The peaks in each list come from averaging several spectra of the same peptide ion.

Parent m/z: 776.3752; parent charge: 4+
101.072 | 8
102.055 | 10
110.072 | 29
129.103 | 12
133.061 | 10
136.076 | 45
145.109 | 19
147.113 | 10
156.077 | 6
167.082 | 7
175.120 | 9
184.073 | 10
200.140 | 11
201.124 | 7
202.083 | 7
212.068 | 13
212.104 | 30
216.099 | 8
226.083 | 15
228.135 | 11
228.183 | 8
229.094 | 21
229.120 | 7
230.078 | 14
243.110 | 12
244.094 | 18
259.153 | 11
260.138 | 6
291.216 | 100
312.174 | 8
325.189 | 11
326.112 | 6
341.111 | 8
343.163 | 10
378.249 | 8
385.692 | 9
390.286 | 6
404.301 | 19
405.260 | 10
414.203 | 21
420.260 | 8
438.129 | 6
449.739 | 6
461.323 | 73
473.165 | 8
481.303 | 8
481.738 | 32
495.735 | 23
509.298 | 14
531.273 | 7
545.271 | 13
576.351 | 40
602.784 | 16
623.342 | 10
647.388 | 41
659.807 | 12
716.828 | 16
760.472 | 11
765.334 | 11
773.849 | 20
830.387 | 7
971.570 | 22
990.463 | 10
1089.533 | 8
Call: [iTRAQ4plex]-NIHNM[Oxidation]GYVDNNNINQDDPNLADGLK[iTRAQ4plex], 99%
Calculated mass: 3101.4716 Da
Matched intensity: 77%
Bonds covered: 19 of 24
Order taken from the database: I2-H3, N14-D17, P18-N19
Fragment annotation: [(291.216, "y1"), (461.323, "y3"), (136.076, "imm. Y"), (647.388, "y5"), (576.351, "y4"), (212.104, "int. PN"), (110.072, "imm. H"), (495.735, "b7(2+)"), (971.570, "y8"), (414.203, "b6(2+)"), (229.094, "int. NN"), (773.849, "b12(2+)"), (145.109, "tag ion"), (404.301, "y2"), (244.094, "int. QD"), (602.784, "b9(2+)"), (716.828, "b11(2+)"), (509.298, "b3"), (230.078, "int. DN"), (545.271, "b8(2+)"), (659.807, "b10(2+)"), (243.110, "int. NQ"), (760.472, "y6"), (228.135, "int. NI"), (259.153, "b1"), (200.140, "int. NI-CO"), (765.334, "b12-NH3(2+)"), (325.189, "int. PNL"), (990.463, "b7"), (623.342, "b4"), (385.692, "b5(2+)"), (312.174, "b4(2+)"), (473.165, "int. NQDD"), (216.099, "int. QD-CO"), (1089.533, "b8"), (481.303, "a3"), (101.072, "imm. Q"), (202.083, "int. DN-CO"), (830.387, "b13(2+)")]

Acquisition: Organism: Plasmodium falciparum. Acquired with HCD fragmentation.